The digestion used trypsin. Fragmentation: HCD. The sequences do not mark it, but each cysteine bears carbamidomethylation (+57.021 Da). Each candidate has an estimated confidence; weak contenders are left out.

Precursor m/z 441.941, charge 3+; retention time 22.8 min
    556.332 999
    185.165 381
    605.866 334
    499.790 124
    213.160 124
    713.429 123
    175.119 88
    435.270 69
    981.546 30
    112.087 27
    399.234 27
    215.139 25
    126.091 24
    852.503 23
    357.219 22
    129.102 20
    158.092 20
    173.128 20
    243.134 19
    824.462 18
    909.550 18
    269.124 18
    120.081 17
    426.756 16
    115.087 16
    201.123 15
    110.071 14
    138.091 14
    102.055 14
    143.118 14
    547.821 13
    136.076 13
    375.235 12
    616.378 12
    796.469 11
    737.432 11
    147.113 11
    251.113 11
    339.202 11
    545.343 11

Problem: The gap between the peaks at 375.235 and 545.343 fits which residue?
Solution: Gap 170.108: lysine (K) with acetylation, residue mass 170.106.

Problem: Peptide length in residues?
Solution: Residues: 11.

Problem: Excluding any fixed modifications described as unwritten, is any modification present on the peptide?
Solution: Yes, modified as follows: acetylation on K8.

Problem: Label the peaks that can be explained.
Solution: 175.119 is y1 | 375.235 is y3 | 545.343 is y4 | 616.378 is y5 | 713.429 is y6 | 357.219 is y6²⁺ | 435.270 is y7²⁺ | 499.790 is y8²⁺ | 556.332 is y9²⁺ | 605.866 is y10²⁺ | 213.160 is b2 | 158.092 is y1-NH3 | 852.503 is y7-NH3 | 426.756 is y7-NH3²⁺ | 981.546 is y8-NH3 | 547.821 is y9-NH3²⁺ | 185.165 is a2 | 173.128 is SI-CO internal | 201.123 is SI internal | 215.139 is IE-CO internal | 243.134 is IE internal | 339.202 is PAK(ac) internal | 399.234 is IER internal | 102.055 is imm E | 112.087 is imm R-NH3 | 126.091 is imm K(ac)-NH3 | 143.118 is imm K(ac)

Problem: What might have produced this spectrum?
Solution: IVIERPAK(ac)SIR, 85%

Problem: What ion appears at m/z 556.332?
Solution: m/z 556.332 is identified as y9²⁺, representing the last 9 residues (IERPAKSIR), charge 2+.

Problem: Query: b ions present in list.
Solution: b2.

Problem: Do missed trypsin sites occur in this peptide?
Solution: Missed cleavages: none.